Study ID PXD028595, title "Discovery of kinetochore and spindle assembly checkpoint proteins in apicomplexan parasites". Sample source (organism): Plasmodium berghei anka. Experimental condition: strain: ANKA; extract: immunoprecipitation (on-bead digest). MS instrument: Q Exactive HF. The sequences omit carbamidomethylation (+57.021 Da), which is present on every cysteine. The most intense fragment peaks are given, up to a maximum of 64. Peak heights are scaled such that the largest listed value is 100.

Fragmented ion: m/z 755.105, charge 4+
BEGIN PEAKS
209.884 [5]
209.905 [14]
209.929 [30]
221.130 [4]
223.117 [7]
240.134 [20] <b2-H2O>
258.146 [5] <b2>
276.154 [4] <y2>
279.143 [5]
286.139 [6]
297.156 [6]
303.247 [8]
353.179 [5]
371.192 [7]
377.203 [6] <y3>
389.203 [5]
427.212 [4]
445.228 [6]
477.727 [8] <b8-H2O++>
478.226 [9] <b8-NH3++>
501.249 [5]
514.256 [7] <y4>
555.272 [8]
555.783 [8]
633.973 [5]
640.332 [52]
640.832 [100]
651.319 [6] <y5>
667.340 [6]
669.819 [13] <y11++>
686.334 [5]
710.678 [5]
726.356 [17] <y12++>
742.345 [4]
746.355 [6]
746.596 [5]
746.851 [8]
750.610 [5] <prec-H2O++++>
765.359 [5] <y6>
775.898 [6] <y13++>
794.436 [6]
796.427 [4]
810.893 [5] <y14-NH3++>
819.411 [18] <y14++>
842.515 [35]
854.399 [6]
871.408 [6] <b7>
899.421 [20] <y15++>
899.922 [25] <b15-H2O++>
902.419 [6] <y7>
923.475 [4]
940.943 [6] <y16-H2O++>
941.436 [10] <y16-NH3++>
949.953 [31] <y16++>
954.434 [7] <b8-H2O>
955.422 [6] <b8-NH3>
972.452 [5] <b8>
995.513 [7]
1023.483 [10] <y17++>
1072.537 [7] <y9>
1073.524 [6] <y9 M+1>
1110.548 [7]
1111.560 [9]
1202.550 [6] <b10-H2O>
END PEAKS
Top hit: EKWQQGNTFTCSVLHEGLHNHHTEK
Confidence: confident
Formula: C130H193N41O41S
Theoretical neutral mass: 3016.3998 Da
Bond coverage: 16 of 24
Neutral mass: 3016.391 Da
Order not fixed by the main ion series: E1-K2, W3-N7, H15-E16, G17-L18, E24-K25